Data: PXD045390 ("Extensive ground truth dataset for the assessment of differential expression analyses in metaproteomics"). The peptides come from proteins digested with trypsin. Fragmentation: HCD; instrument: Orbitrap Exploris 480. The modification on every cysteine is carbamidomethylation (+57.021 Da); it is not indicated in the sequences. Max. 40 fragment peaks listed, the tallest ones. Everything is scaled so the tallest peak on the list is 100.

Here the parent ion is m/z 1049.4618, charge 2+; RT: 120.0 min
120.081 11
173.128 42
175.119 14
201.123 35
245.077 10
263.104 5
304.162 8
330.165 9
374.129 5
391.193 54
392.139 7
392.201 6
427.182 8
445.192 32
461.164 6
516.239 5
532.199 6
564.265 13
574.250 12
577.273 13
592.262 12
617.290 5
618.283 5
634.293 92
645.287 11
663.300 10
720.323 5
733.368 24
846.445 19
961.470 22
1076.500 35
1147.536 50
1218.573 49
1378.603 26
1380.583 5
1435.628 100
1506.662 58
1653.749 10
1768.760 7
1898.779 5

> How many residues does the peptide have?
A total of 19 residues.

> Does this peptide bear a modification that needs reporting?
No, none to report.

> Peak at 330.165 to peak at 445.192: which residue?
The spacing of 115.027 matches aspartate (D), whose residue mass is 115.027.

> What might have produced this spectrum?
SIEDFAGCAADDLVGWSER [99%]

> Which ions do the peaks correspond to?
120.081 immonium F; 173.128 a2; 175.119 y1; 201.123 b2; 245.077 int(ED); 263.104 int(DF); 304.162 y2; 330.165 b3; 391.193 y3; 427.182 b4-H2O; 445.192 b4; 564.265 a5; 574.250 b5-H2O; 577.273 y4; 592.262 b5; 634.293 y5; 645.287 b6-H2O; 663.300 b6; 720.323 b7; 733.368 y6; 846.445 y7; 961.470 y8; 1076.500 y9; 1147.536 y10; 1218.573 y11; 1378.603 y12; 1435.628 y13; 1506.662 y14; 1768.760 y16

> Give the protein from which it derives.
Transcription termination/antitermination protein NusA (nusA, Q1MN37, Rhizobium johnstonii), residues 459 to 477; number of other genes with the same peptide: 1.

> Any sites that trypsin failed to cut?
There are none.

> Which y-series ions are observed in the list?
y1, y2, y3, y4, y5, y6, y7, y8, y9, y10, y11, y12, y13, y14 and y16.

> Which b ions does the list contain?
b2, b3, b4, b5, b6 and b7.